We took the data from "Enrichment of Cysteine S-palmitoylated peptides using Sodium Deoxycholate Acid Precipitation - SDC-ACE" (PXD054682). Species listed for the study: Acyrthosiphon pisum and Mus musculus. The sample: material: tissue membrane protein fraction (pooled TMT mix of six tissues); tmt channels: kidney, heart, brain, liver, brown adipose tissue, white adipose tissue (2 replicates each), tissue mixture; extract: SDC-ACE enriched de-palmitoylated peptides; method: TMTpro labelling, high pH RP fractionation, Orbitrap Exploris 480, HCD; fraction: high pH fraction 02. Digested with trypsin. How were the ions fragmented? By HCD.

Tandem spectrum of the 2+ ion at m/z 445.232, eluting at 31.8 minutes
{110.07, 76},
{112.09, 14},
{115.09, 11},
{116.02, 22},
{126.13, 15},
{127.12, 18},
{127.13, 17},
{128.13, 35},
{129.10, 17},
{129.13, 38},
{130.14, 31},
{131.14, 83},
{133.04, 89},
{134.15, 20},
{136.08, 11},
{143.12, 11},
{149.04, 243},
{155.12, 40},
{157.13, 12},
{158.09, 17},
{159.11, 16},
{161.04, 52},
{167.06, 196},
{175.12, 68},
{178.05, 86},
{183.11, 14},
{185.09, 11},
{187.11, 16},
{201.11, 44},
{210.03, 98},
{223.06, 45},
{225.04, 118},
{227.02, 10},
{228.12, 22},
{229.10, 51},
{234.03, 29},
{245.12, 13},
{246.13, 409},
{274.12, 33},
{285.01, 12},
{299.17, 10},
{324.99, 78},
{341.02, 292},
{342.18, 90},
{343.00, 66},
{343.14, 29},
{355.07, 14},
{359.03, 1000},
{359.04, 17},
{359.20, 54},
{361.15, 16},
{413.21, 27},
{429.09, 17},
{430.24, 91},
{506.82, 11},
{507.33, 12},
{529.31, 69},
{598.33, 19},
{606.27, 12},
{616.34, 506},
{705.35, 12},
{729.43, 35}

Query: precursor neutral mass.
First m/z − 1.00728, then × 2: 888.449 Da.

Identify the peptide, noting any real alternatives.
* C[Carbamidomethyl]ISVAPSR [high, 99%]

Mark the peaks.
immonium R-NH3 = 112.09, a1+ = 133.04, y1-NH3+ = 158.09, y1+ = 175.12, y2-NH3+ = 245.12, a2+ = 246.13, b2+ = 274.12, y3-NH3+ = 342.18, b3-H2O+ = 343.14, y3+ = 359.20, b3+ = 361.15, y4-NH3+ = 413.21, y4+ = 430.24, y5+ = 529.31, y6-H2O+ = 598.33, y6+ = 616.34, y7+ = 729.43

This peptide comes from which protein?
Lysosomal-trafficking regulator (Lyst, P97412, Mus musculus), residues 3007 to 3014.